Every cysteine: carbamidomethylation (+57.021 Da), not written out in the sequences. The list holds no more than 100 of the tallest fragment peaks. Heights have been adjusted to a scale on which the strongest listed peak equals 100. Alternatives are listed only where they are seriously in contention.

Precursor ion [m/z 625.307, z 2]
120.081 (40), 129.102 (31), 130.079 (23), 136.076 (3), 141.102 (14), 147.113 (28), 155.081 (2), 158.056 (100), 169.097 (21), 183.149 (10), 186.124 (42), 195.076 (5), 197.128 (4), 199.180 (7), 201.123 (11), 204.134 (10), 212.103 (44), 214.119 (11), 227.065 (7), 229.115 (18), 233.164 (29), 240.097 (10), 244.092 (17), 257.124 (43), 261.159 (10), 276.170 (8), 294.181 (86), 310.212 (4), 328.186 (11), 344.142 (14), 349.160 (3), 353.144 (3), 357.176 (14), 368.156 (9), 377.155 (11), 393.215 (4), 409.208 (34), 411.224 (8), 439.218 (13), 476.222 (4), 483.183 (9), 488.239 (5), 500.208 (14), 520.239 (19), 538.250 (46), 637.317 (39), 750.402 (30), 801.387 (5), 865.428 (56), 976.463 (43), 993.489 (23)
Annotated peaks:
147.113,y1 +K
294.181,y2 +F
409.208,y3 +D
538.250,y4 +E
637.317,y5 +V
750.402,y6 +L
865.428,y7 +D
993.489,y8 +Q
158.056,b1 +[Carbamyl]-N
257.124,b2 +V
500.208,b4 +QD
129.102,y1-H2O
276.170,y2-H2O
520.239,y4-H2O
976.463,y8-NH3
488.239,y8-H2O²⁺
240.097,b2-NH3
368.156,b3-NH3
483.183,b4-NH3
244.092,int(QD)
328.186,int(DLV)
344.142,int(VED)
357.176,int(QDL)
120.081,imm F
Call: [Carbamyl]-NVQDLVEDFK, probability 0.80 or other, probability 0.20
Measured neutral mass: 1248.599 Da

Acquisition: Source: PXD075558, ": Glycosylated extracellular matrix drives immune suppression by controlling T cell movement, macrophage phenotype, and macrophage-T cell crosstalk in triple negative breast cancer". The sample was sourced from Homo sapiens. Digest: trypsin. The spectra were recorded on Q Exactive.